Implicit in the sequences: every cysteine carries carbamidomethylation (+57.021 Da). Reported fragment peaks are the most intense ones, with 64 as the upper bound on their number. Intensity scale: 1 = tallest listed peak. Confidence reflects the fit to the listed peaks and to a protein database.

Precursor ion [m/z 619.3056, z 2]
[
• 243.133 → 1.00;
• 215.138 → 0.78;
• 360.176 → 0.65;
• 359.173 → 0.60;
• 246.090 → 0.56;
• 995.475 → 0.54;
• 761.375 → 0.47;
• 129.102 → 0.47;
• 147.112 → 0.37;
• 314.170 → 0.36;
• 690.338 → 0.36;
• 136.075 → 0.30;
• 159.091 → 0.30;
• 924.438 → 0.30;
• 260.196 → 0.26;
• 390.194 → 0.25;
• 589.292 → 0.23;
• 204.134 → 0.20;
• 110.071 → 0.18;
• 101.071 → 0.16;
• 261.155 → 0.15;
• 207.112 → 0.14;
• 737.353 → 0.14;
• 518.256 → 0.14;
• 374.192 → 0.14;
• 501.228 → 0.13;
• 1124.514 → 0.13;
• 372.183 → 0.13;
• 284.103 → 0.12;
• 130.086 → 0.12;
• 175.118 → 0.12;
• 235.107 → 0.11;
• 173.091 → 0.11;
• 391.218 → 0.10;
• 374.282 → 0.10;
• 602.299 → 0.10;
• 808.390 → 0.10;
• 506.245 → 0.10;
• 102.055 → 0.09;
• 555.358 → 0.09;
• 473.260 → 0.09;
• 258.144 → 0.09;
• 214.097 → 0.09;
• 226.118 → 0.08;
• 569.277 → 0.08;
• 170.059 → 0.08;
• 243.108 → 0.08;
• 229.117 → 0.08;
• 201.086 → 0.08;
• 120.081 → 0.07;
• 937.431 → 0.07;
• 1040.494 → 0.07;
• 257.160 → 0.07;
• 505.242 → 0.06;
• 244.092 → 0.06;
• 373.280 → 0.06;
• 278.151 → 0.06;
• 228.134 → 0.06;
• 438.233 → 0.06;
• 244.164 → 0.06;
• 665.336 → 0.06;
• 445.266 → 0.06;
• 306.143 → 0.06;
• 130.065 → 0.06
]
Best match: IEAYATAQGEGK
Match probability: 98%
Runners-up: none
PTMs: none
Molecular formula: C53H84N14O20
Monoisotopic mass: 1236.5986 Da
Explained intensity: 57%
Bonds covered: 10 of 11
Observed mass: 1236.597 Da
Stretches of unproven order: G9-E10
Peak assignments:
101.07 Imm-Q
102.06 Imm-E
129.10 y1-H2O+
130.09 y1-NH3+
136.08 Imm-Y
147.11 y1+
173.09 internal AT
201.09 internal EA
204.13 y2+
207.11 internal AY-CO
215.14 a2+
235.11 internal AY
243.13 b2+
244.09 internal GEG
306.14 internal AYA
314.17 b3+
372.18 y4-H2O+
390.19 y4+
501.23 y5-NH3+
518.26 y5+
589.29 y6+
690.34 y7+
761.38 y8+
924.44 y9+
995.48 y10+
1124.51 y11+

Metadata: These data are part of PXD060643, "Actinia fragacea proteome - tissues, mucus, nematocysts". The biological source of the sample is Actinia fragacea. Sample details: extract: SDT buffer protein extract, trypsin digest. Proteins were subjected to digestion with trypsin. The fragmentation method was HCD, and the measurements were made on Q Exactive HF.